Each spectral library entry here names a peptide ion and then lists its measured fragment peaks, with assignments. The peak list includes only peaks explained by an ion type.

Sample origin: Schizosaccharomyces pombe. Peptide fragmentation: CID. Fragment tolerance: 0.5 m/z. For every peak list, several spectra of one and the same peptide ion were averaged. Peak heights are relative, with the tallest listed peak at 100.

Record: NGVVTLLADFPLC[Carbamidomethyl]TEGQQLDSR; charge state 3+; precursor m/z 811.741
262.20 14 y2
271.20 12 b3
377.20 12 y3
490.30 12 y4
584.20 12 b6
597.40 13 y10++
618.30 14 y5
697.30 36 b7
698.40 12 b7 13C
702.50 80 y12++
751.50 15 b14++
768.40 33 b8
769.50 10 b8 13C
775.80 70 y13++
785.30 17 y7-H2O
803.40 38 y7
833.70 51 y14++
869.00 100 y15++
883.40 28 b9
884.40 10 b9 13C
925.40 39 y16++
932.50 11 y8
972.90 20 b18++ or y17-H2O++
1029.10 34 b19++
1030.60 39 b10
1031.50 17 b10 13C
1032.80 48 y18++
1033.40 20 y9
1082.20 88 y19++
1086.60 13 b20++
How sure: 99%

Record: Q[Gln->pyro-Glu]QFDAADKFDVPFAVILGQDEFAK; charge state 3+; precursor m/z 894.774
365.20 5 y3
494.10 5 y4
609.20 7 y5
644.20 4 b6
718.10 7 y13++
737.40 17 y6
738.40 4 y6 13C
746.90 6 b13++
776.30 4 y7-H2O
782.60 23 b14++
794.40 100 y7
795.40 23 y7 13C
831.90 68 b15++
879.30 9 b16-H2O++
907.50 5 y8
945.10 68 b17++
973.50 15 b18++
1020.30 10 y18++ or y9
1095.20 3 b20++
1149.50 8 b10
1150.40 4 b10 13C
1159.90 10 b21++
1230.60 5 b11-H2O
1233.10 6 b22++
1248.40 75 b11
1249.50 21 b11 13C
1662.60 4 b15
1775.90 3 b16
1889.00 4 b17
1889.80 3 b17 13C
How sure: 99%